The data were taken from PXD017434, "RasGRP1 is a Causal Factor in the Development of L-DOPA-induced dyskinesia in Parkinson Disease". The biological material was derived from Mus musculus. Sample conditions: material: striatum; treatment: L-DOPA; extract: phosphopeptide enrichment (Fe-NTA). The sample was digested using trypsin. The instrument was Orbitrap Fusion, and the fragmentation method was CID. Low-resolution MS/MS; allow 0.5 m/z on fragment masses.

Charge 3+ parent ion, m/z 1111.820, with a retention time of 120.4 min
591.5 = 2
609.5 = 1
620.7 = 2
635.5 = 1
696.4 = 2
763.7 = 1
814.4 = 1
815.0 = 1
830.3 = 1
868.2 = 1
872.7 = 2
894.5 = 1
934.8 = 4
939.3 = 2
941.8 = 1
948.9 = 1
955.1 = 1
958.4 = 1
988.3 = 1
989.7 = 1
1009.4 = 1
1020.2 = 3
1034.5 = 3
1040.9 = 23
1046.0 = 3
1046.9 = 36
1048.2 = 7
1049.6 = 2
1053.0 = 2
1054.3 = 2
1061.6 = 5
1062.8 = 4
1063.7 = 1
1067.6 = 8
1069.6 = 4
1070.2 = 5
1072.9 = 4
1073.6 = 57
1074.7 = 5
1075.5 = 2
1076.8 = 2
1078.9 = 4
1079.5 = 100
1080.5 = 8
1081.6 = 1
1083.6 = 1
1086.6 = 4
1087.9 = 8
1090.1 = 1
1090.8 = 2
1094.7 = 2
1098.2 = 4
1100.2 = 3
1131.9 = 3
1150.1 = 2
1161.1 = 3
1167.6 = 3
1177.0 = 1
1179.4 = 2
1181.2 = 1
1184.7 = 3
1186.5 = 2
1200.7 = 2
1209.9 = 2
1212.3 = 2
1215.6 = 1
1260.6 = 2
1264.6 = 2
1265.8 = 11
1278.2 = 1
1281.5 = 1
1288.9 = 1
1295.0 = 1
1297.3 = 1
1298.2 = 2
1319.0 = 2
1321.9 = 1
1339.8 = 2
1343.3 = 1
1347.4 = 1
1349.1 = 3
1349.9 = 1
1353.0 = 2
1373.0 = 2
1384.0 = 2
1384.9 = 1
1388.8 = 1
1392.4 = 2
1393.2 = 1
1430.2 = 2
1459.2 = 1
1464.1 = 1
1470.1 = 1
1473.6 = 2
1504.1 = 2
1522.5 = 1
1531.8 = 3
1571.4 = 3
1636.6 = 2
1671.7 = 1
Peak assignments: 1046.0: y20-H3PO4^2+, 1079.5: precursor-H3PO4^3+, 1184.7: b11-H2O, 1260.6: y11-H3PO4, 1571.4: b29-H2O^2+
Candidates:
1. [TMT6plex]-AEGATLSNATGAVESTSQAGDRGS[Phospho]VSS[Phospho]YDR [very low, 25%]
2. [TMT6plex]-AEGATLSNATGAVESTSQAGDRGS[Phospho]VS[Phospho]SYDR [very low, 20%]
3. [TMT6plex]-AEGATLSNATGAVESTSQAGDRGS[Phospho]VSSY[Phospho]DR [very low, 10%]
Precursor neutral mass: 3332.438 Da